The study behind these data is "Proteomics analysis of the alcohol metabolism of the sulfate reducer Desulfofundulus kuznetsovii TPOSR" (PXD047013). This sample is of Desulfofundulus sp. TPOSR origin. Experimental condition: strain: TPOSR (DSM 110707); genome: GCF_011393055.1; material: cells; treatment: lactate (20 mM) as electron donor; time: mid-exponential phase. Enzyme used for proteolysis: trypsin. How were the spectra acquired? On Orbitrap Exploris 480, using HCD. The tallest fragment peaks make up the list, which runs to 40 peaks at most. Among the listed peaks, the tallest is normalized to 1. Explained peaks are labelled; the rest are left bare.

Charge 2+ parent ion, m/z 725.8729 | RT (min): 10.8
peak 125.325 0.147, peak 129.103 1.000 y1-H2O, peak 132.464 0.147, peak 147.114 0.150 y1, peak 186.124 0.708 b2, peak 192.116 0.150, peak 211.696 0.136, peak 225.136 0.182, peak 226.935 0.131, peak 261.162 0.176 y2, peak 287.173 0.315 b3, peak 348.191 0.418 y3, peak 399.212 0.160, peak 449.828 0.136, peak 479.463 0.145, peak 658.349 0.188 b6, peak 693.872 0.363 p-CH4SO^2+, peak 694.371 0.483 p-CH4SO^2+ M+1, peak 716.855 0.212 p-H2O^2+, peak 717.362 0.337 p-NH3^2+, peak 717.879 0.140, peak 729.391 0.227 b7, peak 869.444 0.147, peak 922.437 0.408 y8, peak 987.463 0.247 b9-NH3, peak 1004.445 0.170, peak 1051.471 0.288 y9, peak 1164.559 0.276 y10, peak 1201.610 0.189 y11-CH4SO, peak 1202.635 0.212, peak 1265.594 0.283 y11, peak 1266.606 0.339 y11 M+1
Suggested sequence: GKTLEEAM(ox)QVSNK, probability 0.90
Modified residues: oxidation on M8; Theoretical neutral mass: 1449.7133 Da; Mass error: +12.3 ppm; Matched intensity: 77%; Bonds covered: 9 of 12